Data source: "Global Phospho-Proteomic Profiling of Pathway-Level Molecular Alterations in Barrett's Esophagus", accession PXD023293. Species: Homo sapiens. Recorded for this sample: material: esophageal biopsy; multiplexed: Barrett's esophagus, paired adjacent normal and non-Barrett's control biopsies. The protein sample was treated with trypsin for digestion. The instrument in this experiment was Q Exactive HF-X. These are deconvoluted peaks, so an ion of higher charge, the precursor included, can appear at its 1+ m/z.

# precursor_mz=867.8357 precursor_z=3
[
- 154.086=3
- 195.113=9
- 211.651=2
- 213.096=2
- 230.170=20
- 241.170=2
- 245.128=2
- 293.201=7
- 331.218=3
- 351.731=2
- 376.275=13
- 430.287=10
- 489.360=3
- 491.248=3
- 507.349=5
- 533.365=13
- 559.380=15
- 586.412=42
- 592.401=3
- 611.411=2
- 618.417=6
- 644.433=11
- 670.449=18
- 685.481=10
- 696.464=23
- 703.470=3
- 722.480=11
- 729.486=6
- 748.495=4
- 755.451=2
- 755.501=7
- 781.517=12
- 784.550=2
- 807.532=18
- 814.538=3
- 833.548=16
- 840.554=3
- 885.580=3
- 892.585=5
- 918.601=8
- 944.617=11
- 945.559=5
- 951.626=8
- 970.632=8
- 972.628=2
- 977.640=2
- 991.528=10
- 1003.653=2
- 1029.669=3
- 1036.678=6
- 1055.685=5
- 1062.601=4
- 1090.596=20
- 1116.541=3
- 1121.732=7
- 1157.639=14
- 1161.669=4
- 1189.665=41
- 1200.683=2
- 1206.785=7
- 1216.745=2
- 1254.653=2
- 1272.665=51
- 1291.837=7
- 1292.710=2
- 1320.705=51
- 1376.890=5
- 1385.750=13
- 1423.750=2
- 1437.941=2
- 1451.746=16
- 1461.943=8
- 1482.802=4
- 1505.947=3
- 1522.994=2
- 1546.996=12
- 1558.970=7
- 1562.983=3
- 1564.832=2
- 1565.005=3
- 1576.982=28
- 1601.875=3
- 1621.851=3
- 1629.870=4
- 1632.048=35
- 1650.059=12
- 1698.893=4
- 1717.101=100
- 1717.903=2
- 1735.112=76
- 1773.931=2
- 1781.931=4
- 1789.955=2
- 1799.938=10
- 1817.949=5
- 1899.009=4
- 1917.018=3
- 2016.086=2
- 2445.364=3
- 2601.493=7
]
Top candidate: [TMT6plex]-TC[Carbamidomethyl]PK[TMT6plex]PDDLPFSTVVPLK[TMT6plex]
Est. probability: 0.99
Modifications: a TMT 6/10/11-plex tag on the N-terminus, carbamidomethylation on C2, a TMT 6/10/11-plex tag on K4 and a TMT 6/10/11-plex tag on K17
Molecular formula: C111[13C]12H200N23[15N]3O32S
Bond coverage: 13 of 16
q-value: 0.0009
Protein match: Beta-2-glycoprotein 1 (APOH, P02749)
Residues: 22-38
Order taken from the database: P3-K4, P5-D6, S11-T12
Peak identities: 230.170 is intact tag, 331.218 is b1, 376.275 is y1, 489.360 is y2, 491.248 is b2, 586.412 is y3, 685.481 is y4, 784.550 is y5, 945.559 is b4, 972.628 is y7, 1157.639 is b6, 1216.745 is y9, 1254.653 is b7-H2O, 1272.665 is b7, 1385.750 is b8, 1482.802 is b9, 1601.875 is a10, 1629.870 is b10, 1698.893 is b11-H2O, 1789.955 is a12, 1799.938 is b12-H2O, 1817.949 is b12, 1899.009 is b13-H2O, 1917.018 is b13, 2016.086 is b14, 2601.493 is precursor